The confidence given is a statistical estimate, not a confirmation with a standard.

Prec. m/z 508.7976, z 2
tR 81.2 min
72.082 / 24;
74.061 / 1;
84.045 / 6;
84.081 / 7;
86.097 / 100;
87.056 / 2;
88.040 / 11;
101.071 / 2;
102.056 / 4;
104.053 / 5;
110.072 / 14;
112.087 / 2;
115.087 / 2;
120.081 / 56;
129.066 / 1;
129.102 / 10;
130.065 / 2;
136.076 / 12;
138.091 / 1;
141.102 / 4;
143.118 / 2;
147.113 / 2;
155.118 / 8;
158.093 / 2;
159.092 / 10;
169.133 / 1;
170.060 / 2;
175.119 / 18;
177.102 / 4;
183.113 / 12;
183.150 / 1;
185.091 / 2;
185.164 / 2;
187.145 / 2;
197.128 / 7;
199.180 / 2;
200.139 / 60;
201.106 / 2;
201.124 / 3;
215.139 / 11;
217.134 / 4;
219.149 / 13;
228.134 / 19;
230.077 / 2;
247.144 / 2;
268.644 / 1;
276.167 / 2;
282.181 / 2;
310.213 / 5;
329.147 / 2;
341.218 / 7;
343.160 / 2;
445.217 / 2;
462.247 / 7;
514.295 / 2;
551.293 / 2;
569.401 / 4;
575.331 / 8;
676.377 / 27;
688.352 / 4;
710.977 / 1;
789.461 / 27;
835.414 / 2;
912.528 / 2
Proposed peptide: NLLTLWTR (99%)
PTMs: none | Elemental formula: C47H77N13O12 | Intensity explained: 55% | Backbone bonds with an ion: 6 of 7 | Taxon: Myxococcus xanthus | Neutral mass: 1015.581 Da | Residues the ladder does not order: N1-L2
Interpreted peaks: imm. T 74.061, imm. L/I 86.097, a1 87.056, imm. R-NH3 112.087, y1-NH3 158.093, imm. W 159.092, y1 175.119, LT-CO internal 187.145, LT-H2O internal 197.128, a2 200.139, LT internal 215.139, b2 228.134, y2 276.167, b3 341.218, y3-NH3 445.217, y3 462.247, y4 575.331, y5 676.377, y6 789.461

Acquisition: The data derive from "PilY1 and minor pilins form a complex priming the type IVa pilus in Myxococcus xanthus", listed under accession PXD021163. The specimen is from Myxococcus xanthus DK 1622. The peptides come from proteins digested with trypsin. The peptides were measured on Q Exactive.